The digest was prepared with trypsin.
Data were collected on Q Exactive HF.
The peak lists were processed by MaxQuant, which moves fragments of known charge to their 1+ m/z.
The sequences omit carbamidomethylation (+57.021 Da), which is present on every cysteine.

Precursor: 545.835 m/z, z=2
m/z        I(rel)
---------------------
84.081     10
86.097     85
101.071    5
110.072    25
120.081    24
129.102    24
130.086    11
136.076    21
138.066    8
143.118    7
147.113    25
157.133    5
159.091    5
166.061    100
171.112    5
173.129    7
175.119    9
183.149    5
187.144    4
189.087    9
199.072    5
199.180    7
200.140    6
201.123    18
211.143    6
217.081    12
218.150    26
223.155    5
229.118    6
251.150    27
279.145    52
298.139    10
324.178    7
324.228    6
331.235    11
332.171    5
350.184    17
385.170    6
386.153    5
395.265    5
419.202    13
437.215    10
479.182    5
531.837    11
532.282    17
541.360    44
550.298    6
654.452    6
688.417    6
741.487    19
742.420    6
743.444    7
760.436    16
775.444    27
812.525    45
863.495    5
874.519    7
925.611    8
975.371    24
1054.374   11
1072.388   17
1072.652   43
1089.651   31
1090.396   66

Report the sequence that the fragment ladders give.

The precursor is at m/z 545.835, its charge is 2+, and its neutral mass is 1089.655 Da.

y ions, from the C-terminus, starting at water plus a proton (19.018):
y1 147.113: +128.095 = K
y2 218.150: +71.037 = A
y3 331.235: +113.085 = L/I
y ion 654.452: +323.217 = a gap (residues unknown)
y ion 741.487: +87.035 = S
y ion 812.525: +71.038 = A
y ion 925.611: +113.086 = L/I
Delta mass, final y ion to intact peptide (MH+): 165.05 = H with the terminal +27.99

b ions: N-terminus first, starting mass one proton (1.007):
b1 166.061: +165.054 = H with the terminal +27.99
b2 279.145: +113.084 = L/I
b3 350.184: +71.039 = A
b4 437.215: +87.031 = S
b5 550.298: +113.083 = L/I
b7 760.436: +210.138 = possibly L/I + P
Gap between the last b ion and the whole peptide (MH+, less water): 312.22 = a mass that would fit R + R

These steps get as far as [+27.9949]-HLASL<gap 210.138>LAK, leaving the gaps open. I and L are not distinguished.

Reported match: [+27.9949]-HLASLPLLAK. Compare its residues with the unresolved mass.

The gap of 210.138 is PL, calculated 210.137.
The peptide's calculated mass is 1089.655 Da.

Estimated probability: 0.85
Assignments: y1 at 147.113; y2 at 218.150; y3 at 331.235; y6 at 654.452; y7 at 741.487; y8 at 812.525; y9 at 925.611; b1 at 166.061; b2 at 279.145; b3 at 350.184; b4 at 437.215; b5 at 550.298; b6^2 at 324.178; b7 at 760.436; y1-H2O at 129.102; y1-NH3 at 130.086; y2-H2O at 200.140; y2-NH3 at 201.123; b3-H2O at 332.171; b4-H2O at 419.202; b5-H2O at 532.282; b7-H2O at 742.420; a1 at 138.066; a2 at 251.150; int(LP-CO) at 183.149; int(LP) at 211.143; int(LPL) at 324.228; int(PLLA) at 395.265; Imm-K-NH3 at 84.081; Imm-L/I at 86.097; Imm-H at 110.072